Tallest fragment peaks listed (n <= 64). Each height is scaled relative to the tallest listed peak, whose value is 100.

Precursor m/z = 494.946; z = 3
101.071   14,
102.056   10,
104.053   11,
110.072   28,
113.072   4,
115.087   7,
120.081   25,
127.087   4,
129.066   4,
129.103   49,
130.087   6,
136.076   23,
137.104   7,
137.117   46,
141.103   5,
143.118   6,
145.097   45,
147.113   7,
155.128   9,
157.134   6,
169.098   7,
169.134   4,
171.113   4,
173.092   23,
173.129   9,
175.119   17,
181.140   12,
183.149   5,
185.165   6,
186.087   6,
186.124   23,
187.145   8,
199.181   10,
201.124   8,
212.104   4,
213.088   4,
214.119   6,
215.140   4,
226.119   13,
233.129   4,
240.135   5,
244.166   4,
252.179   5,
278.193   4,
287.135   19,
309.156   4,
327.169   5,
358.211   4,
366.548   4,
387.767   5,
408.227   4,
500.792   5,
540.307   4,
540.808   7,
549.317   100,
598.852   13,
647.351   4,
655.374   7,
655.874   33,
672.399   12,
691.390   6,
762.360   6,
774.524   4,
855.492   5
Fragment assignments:
y1: 175.119
y5: 672.399
y8++: 500.792
y9++: 549.317
y10++: 598.852
y11++: 655.874
y12++: 691.390
b2: 173.092
b3: 287.135
y5-NH3: 655.374
y7-NH3: 855.492
y9-H2O++: 540.307
y9-NH3++: 540.808
a2: 145.097
int(TV-CO): 173.129
int(AN): 186.087
int(NV-CO): 186.124
int(TV): 201.124
int(NV): 214.119
int(PQ): 226.119
int(PQT-H2O): 309.156
int(PQT): 327.169
Imm-Q: 101.071
Imm-M: 104.053
Top hit: TANVPQTVPMRLR [confident, 99%]
Protein: Transcriptional coactivator YAP1 (YAP1, P46937)
Organism: Homo sapiens
Stretches of unproven order: Q6-V8, P9-L12

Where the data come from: Derived from Homo sapiens. Sample conditions: material: cell lysate; method: SILAC, Q Exactive; silac pair: MCF-10A vs MCF-7. The digesting enzyme was trypsin. The fragmentation method was HCD.